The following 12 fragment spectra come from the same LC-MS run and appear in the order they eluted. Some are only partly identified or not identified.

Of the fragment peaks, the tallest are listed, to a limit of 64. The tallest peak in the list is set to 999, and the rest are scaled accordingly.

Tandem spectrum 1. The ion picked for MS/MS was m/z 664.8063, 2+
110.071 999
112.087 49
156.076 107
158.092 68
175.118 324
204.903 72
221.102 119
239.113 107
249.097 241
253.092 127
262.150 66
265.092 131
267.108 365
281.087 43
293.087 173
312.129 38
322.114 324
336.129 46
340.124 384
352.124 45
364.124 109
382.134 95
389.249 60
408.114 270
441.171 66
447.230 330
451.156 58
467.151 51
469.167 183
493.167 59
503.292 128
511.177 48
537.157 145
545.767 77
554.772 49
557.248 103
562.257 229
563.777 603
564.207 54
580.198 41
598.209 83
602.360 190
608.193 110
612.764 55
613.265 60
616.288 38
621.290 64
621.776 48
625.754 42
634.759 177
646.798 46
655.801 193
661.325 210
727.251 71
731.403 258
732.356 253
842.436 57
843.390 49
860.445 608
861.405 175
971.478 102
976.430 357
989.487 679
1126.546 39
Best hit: SN(deam)HEEEVNTLR
Probability correct: 99%
Cleavages seen: 9 of 10; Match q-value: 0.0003; Observed mass: 1327.598 Da
Marked peaks:
immonium H	110.07
y8	989.49
y7	860.45
y9^2	563.78
b3	340.12
int. HE	267.11
y1	175.12
b3-H2O	322.11
y6	731.40
int. HE-H2O	249.10
p-H2O^2	655.80
y5	602.36
b4	469.17
y4	503.29
int. N(deam)H	253.09
int. N(deam)HE-H2O	364.12
int. HE-CO	239.11
y8-H2O	971.48
int. N(deam)HE	382.13
b5	598.21
b6	727.25
y1-NH3	158.09
a4	441.17
y10^2	621.29
y3	389.25
b4-H2O	451.16
y7-H2O	842.44
y9-H2O^2	554.77
immonium R-NH3	112.09
int. N(deam)HEE	511.18
b5-H2O	580.20
y9	1126.55
a3	312.13

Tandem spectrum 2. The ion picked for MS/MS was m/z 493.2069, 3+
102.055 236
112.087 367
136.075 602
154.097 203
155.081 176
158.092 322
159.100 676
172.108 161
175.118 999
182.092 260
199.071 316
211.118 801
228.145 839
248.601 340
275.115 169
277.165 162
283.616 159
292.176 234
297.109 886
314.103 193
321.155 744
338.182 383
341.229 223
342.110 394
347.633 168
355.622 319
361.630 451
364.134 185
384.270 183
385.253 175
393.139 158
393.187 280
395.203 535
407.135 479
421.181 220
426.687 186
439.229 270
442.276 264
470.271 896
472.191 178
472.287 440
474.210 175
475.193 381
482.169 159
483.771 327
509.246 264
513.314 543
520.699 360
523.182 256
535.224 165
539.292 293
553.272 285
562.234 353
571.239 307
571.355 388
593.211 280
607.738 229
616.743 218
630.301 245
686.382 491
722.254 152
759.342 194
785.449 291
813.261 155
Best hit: ARLEC(cam)EINTYR plus an iron(III) ion in place of three protons (+52.911 Da), site not determined
Probability correct: 90%
Observed mass: 1476.599 Da
Marked peaks:
y1	175.12
b2	228.15
b2-NH3	211.12
y2-NH3	321.16
immonium Y	136.08
b5^2	342.11
y2	338.18
immonium R-NH3	112.09
y1-NH3	158.09
y4	553.27
y3	439.23
b4	523.18
immonium E	102.06
b3	341.23

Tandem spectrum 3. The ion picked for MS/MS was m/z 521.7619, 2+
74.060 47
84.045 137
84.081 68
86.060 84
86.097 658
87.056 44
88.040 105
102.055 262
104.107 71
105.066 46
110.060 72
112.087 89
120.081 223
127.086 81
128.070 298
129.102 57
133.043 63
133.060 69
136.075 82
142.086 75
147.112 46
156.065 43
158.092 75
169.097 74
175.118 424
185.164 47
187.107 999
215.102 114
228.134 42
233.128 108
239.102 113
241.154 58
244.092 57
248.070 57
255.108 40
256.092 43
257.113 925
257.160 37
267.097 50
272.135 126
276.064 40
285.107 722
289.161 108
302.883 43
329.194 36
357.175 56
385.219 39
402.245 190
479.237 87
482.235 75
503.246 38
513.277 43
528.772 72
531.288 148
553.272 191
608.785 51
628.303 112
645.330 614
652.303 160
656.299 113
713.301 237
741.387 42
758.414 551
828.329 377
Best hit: (+26)-EEINELNR
Probability correct: 90%
Cleavages seen: 7 of 7; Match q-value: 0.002; Observed mass: 1041.509 Da
Marked peaks:
a2	257.11
b2	285.11
immonium L/I	86.10
y5	645.33
y6	758.41
y1	175.12
a1	128.07
immonium E	102.06
y3	402.25
y4	531.29
immonium E-H2O	84.05
y2-NH3	272.14
y5-NH3	628.30
y2	289.16
immonium R-NH3	112.09
y1-NH3	158.09
int. NE	244.09
int. EIN	357.18
b2-H2O	267.10
immonium N	87.06
b1	156.07
y4-H2O	513.28
y6-NH3	741.39
int. IN	228.13
y3-NH3	385.22

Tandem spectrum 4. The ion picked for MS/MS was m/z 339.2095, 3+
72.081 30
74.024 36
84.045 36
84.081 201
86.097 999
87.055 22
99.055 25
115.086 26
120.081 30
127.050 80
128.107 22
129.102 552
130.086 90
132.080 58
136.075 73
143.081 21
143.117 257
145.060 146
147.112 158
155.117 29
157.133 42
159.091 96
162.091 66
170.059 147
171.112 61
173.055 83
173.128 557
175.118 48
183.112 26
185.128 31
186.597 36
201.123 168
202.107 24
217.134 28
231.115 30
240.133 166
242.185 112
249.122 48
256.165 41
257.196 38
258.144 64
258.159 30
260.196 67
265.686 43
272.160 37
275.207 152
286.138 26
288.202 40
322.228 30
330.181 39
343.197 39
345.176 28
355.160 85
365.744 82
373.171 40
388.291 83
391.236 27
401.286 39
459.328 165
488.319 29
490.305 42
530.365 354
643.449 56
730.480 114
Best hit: unknown
Observed mass: 1014.607 Da

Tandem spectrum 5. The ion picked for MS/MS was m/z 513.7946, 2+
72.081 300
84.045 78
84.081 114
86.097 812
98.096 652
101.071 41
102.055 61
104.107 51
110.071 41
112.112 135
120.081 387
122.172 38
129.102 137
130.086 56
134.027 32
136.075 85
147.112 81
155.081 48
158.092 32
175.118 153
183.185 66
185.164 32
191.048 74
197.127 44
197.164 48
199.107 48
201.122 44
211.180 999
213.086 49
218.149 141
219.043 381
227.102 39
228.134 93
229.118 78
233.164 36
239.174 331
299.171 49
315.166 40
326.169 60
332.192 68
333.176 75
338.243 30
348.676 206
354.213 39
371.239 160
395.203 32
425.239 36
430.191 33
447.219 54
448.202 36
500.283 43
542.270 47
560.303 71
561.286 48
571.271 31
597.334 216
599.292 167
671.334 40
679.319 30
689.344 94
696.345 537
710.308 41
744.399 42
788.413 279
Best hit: (+26)-LVVEIDNAK
Probability correct: 90%
Cleavages seen: 7 of 8; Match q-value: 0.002; Observed mass: 1025.575 Da
Marked peaks:
a2	211.18
immonium L/I	86.10
b2	239.17
immonium V	72.08
y7	788.41
y2	218.15
y1-H2O	129.10
a1	112.11
immonium K-NH3	84.08
y6	689.34
y1	147.11
immonium E-H2O	84.05
int. VE	229.12
y5	560.30
y3	332.19
immonium E	102.06
y1-NH3	130.09
y4	447.22
y2-NH3	201.12
y6-H2O	671.33
y3-NH3	315.17
y4-NH3	430.19
b3	338.24

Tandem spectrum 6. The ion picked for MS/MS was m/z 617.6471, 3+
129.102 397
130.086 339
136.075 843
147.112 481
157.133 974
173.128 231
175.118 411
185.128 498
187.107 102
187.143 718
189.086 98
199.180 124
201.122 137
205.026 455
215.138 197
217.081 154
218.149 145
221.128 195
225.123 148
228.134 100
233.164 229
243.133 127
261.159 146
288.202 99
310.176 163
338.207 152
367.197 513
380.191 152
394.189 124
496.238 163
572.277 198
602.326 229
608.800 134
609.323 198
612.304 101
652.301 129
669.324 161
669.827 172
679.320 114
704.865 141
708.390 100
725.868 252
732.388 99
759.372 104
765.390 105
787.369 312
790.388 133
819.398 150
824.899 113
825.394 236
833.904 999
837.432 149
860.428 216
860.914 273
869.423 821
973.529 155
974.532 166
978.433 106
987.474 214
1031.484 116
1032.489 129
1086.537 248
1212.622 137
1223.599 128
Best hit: LASELNHVQEVLEGYK with a sodium ion in place of a proton (+21.982 Da); the site is not settled
Probability correct: 90%
Observed mass: 1849.919 Da
Marked peaks:
y14^2	833.90
a2	157.13
immonium Y	136.08
y15^2	869.42
y3	367.20
b2	185.13
y1	147.11
y1-H2O	129.10
y1-NH3	130.09
y15-NH3^2	860.91
y12^2	725.87
y9	1086.54
y14-NH3^2	825.39
y8	987.47
b10^2	572.28
y5	609.32
int. EL-CO	215.14
y11^2 M+1	669.83
y2	310.18
y4	496.24
y11^2	669.32
int. SE	217.08
int. EL-H2O	225.12
y13^2	790.39
y10	1223.60
int. EL	243.13
y14-H2O^2	824.90
b7	765.39
y10^2	612.30
int. LN	228.13
y6	708.39
int. SE-CO	189.09

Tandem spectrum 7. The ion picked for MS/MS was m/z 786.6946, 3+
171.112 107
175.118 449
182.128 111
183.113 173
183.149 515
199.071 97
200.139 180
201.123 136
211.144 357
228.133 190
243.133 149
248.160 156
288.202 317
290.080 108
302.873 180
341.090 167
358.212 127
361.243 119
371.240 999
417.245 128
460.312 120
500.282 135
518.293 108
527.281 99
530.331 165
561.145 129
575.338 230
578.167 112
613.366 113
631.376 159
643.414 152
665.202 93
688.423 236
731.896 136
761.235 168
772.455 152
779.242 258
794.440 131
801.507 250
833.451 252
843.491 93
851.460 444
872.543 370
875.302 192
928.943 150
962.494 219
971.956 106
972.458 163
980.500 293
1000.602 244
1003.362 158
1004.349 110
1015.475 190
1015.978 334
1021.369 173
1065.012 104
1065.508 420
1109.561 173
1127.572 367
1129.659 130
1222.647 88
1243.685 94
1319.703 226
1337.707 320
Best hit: EC(cam)C(cam)QSNLEPLFEGYIETLR
Probability correct: 25%
Observed mass: 2357.062 Da
Marked peaks:
y3-H2O	371.24
int. PL-CO	183.15
y1	175.12
y7	851.46
y9	1127.57
int. PL	211.14
y11	1337.71
y2	288.20
y8	980.50
b6	779.24
y7-H2O	833.45
y11-H2O	1319.70
y8-H2O	962.49
b7-NH3	875.30
int. NL	228.13
int. NL-CO	200.14
b8	1021.37
y9-H2O	1109.56
b6-H2O	761.24
y5	631.38
b8-H2O	1003.36
int. LE	243.13
y4-H2O	500.28
y6	794.44
b4-NH3	561.15
int. PLF	358.21
y5-H2O	613.37
b4	578.17
b8-NH3	1004.35
b2	290.08
y4	518.29
b5	665.20
y10-H2O	1222.65

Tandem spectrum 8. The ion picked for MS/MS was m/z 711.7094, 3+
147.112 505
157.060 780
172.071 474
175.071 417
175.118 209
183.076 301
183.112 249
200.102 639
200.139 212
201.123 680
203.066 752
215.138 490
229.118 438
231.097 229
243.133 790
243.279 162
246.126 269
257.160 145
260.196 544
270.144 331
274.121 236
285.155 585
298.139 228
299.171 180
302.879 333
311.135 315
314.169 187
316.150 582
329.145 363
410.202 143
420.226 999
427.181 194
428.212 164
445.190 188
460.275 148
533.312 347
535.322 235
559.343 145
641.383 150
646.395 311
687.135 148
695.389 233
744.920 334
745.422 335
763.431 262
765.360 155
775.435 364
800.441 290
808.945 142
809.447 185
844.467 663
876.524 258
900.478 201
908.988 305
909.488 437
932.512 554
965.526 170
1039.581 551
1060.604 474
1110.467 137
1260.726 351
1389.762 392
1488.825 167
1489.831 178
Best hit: SDLEAR(cit)VESLKEELIC(cam)LK
Probability correct: 85%
Alternative assignments: SDLEARVESLKEELIC(cam)LK at M+1 5%
The extra dalton could be deamidation or an isotope peak.
Cleavages seen: 10 of 17; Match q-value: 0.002; Observed mass: 2132.106 Da
Marked peaks for the leading candidate:
y3	420.23
b2	203.07
b3	316.15
y2	260.20
y1	147.11
y15^2	909.49
a2	175.07
y6	775.44
y4	533.31
y5	646.40
y13-H2O^2	800.44
b3-H2O	298.14
y15-H2O^2	900.48
b4-H2O	427.18
b4	445.19
int. LEA	314.17
y13^2	809.45

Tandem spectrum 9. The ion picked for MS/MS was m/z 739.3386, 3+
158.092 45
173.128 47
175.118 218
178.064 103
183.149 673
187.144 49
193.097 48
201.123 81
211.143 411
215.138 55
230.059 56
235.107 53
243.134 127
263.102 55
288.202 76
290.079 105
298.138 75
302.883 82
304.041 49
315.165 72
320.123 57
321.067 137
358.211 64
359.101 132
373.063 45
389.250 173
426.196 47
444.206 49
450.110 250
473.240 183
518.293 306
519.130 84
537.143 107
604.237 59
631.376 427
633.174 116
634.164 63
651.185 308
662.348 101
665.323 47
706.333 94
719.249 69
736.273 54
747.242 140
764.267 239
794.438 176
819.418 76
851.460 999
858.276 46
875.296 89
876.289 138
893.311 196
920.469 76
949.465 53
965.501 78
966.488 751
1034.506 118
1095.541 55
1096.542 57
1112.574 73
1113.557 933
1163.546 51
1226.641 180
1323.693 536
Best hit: C(cam)C(cam)ESNLEPLFN(deam)GYIETLR
Probability correct: 99%
Cleavages seen: 16 of 17; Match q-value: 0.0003; Observed mass: 2214.994 Da
Marked peaks:
y7	851.46
y9	1113.56
y8	966.49
int. PL-CO	183.15
y11	1323.69
y5	631.38
int. PL	211.14
b5	651.19
y4	518.29
b3	450.11
b6	764.27
y1	175.12
b7	893.31
int. PLFN(deam)	473.24
y10	1226.64
y6	794.44
y3	389.25
b6-NH3	747.24
b7-NH3	876.29
b2	321.07
int. LE	243.13
b5-H2O	633.17
b4	537.14
int. C(cam)E	290.08
y11^2	662.35
b7-H2O	875.30
b4-H2O	519.13
y2	288.20
int. SNL	315.17
int. PLF	358.21
b5-NH3	634.16
y9-H2O M+1	1096.54
int. FN(deam)G	320.12
y9-H2O	1095.54
int. FN(deam)	263.10
int. TL	215.14
a6	736.27
y8-NH3	949.47
int. FN(deam)-CO	235.11
int. ESNL	444.21
int. TL-CO	187.14
y1-NH3	158.09

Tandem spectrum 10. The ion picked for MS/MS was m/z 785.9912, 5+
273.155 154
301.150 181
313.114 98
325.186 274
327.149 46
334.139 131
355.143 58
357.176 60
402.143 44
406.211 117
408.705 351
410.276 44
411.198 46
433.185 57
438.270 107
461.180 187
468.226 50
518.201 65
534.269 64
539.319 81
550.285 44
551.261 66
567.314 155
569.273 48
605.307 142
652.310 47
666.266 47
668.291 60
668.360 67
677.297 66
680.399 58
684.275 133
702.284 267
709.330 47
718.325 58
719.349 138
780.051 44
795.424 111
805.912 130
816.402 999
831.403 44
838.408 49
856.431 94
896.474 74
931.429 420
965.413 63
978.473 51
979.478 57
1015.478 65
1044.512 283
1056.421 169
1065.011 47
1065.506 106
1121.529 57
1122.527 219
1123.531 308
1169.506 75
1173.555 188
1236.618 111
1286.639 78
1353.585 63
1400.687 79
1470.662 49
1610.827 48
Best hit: SGGVC(cam)GPSPPC(cam)ITTVSVNESLLTPLNLEIDPNAQC(cam)VK at M+2
Probability correct: 95%
Cleavages seen: 19 of 36; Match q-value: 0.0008; Observed mass: 3924.920 Da (M+2 peak)
Marked peaks:
y7	816.40
y8	931.43
y7^2	408.71
y9	1044.51
int. PLN	325.19
b8	702.28
y10	1173.56
b5	461.18
b4	301.15
b11	1056.42
int. PLNLE	567.31
a4	273.16
y5	605.31
y6	719.35
b8-H2O	684.28
y14^2	805.91
y3	406.21
int. PLNL	438.27
y15^2	856.43
y12	1400.69
y11	1286.64
b12	1169.51
b6	518.20
y4	534.27
b14-H2O	1353.59
int. NLE	357.18
int. PPC(cam)	355.14
int. PLNLEI	680.40
a5	433.19
int. PPC(cam)I	468.23
b15	1470.66
int. PPC(cam)IT	569.27
y14	1610.83
int. PSPPC(cam)I	652.31
int. PNAQ	411.20
int. C(cam)GPS	402.14

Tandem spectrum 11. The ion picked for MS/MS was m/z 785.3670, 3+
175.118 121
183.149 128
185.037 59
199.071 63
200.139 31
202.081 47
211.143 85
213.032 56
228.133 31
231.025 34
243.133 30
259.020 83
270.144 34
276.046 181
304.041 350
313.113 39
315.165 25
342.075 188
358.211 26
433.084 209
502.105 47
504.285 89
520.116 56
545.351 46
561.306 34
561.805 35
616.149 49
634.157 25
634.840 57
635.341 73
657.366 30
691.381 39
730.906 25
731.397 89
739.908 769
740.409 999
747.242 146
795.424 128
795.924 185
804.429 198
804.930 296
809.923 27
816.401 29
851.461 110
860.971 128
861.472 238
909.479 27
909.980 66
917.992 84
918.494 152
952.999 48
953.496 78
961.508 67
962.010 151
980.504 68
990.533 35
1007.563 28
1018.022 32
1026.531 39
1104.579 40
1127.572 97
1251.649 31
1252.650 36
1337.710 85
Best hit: C(pyrocam)C(cam)ESNLEPLFNGYIETLRR
Probability correct: 90%
Cleavages seen: 12 of 18; Observed mass: 2353.079 Da
Marked peaks:
y12^2 M+1	740.41
y12^2	739.91
b2	304.04
y13^2 M+1	804.93
y14^2 M+1	861.47
b3	433.08
y13^2	804.43
y13-H2O^2 M+1	795.92
a2	276.05
y15^2 M+1	918.49
y16^2 M+1	962.01
b6	747.24
int. PL-CO	183.15
y13-H2O^2	795.42
y14^2	860.97
y1	175.12
y8^2	504.29
y12-NH3^2	731.40
int. PL	211.14
y15^2	917.99
y16-NH3^2 M+1	953.50
y10^2 M+1	635.34
y16^2	961.51
y10^2	634.84
b4	520.12
b5-H2O	616.15
y16-NH3^2	953.00
int. SN	202.08
b4-H2O	502.11
y4	545.35
y9-NH3	1104.58
y11^2	691.38
y10-NH3 M+1	1252.65
y8-NH3	990.53
y9^2 M+1	561.81
y9^2	561.31
int. NL-CO	200.14
y10-NH3	1251.65
int. NL	228.13
y5-NH3	657.37
int. LE	243.13
y8	1007.56
y15-NH3^2	909.48
int. PLF	358.21
b5	634.16
int. SNL	315.17
y12-H2O^2	730.91

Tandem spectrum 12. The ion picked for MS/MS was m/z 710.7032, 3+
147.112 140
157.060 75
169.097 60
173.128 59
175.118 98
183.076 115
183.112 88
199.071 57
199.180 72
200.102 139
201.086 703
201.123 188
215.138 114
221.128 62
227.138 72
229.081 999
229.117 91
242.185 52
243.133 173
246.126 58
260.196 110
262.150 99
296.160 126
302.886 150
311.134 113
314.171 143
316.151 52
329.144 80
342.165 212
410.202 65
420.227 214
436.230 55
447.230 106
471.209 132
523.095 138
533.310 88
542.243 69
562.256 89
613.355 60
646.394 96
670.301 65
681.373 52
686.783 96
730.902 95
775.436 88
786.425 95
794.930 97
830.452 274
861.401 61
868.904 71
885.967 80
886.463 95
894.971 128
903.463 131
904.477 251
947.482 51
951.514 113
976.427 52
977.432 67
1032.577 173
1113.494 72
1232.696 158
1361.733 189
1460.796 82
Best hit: (ac)-ADLEAQVESLKEELLC(cam)LK
Probability correct: 90%
Cleavages seen: 15 of 17; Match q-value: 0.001; Observed mass: 2129.088 Da
Marked peaks:
b2	229.08
a2	201.09
y14^2	830.45
y7	904.48
y3	420.23
b3	342.17
y11	1361.73
int. SL	201.12
y8	1032.58
int. LE	243.13
y10	1232.70
a3	314.17
y1	147.11
int. AQ	200.10
b4	471.21
y15^2	894.97
int. LE-CO	215.14
y16^2	951.51
int. EAQ-H2O	311.13
y2	260.20
y13^2	794.93
y5	646.39
y12^2	730.90
y7-H2O	886.46
y13-NH3^2	786.43
int. DL	229.12
y6	775.44
int. SL-H2O	183.11
y4	533.31
y12	1460.80
int. EAQ	329.14
y15-H2O^2	885.97
b5	542.24
b6	670.30
int. SL-CO	173.13
y2-H2O	242.19
int. VES	316.15
y11^2	681.37

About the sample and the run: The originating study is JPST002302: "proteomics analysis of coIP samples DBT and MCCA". Organism of origin: Mus musculus. Experimental condition: treatment: anti-MCCA antibody pull-down. The protease here was trypsin. Precursors were fragmented using HCD; instrument: Q Exactive.